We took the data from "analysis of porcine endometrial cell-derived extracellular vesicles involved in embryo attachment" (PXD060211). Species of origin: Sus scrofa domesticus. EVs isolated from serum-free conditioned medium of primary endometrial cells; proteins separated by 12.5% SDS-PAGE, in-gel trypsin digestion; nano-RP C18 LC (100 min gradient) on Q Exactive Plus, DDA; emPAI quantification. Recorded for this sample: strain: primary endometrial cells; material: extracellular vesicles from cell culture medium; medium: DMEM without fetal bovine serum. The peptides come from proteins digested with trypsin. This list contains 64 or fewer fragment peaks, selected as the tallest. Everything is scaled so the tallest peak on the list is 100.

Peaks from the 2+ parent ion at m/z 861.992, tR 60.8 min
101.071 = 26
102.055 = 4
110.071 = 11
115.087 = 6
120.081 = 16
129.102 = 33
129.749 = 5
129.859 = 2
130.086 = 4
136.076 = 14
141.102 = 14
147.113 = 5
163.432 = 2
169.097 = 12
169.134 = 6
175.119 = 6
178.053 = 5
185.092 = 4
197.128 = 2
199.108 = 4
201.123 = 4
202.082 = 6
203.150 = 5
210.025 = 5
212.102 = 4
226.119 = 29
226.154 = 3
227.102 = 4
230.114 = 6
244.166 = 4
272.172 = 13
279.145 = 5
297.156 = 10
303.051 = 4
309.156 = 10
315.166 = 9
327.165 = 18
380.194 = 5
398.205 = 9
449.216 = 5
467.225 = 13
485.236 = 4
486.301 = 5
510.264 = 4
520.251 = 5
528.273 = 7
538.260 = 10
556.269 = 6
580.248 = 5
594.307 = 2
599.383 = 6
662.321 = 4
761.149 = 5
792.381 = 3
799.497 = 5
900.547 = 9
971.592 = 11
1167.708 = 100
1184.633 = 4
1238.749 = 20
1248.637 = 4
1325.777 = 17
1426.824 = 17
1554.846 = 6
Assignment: APQTSAPVATTVITIPR
Probability: 99%
Monoisotopic mass: 1721.9676 Da
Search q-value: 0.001
Observed mass: 1721.969 Da
Peptide ends: one end was not made by the enzyme
Order not fixed by the main ion series: A1-P2, P7-V8, T11-V12, T14-I15
Fragment matches: [(175.119, "y1"), (272.172, "y2"), (486.301, "y4"), (599.383, "y5"), (799.497, "y7"), (900.547, "y8"), (971.592, "y9"), (1167.708, "y11"), (1238.749, "y12"), (1325.777, "y13"), (1426.824, "y14"), (169.097, "b2"), (297.156, "b3"), (398.205, "b4"), (485.236, "b5"), (556.269, "b6"), (279.145, "b3-H2O"), (380.194, "b4-H2O"), (467.225, "b5-H2O"), (538.260, "b6-H2O"), (141.102, "a2"), (169.134, "internal PV-CO"), (197.128, "internal PV"), (201.123, "internal TV"), (212.102, "internal QT-H2O"), (226.119, "internal PQ"), (230.114, "internal QT"), (309.156, "internal PQT-H2O"), (327.165, "internal PQT"), (101.071, "Q immonium")]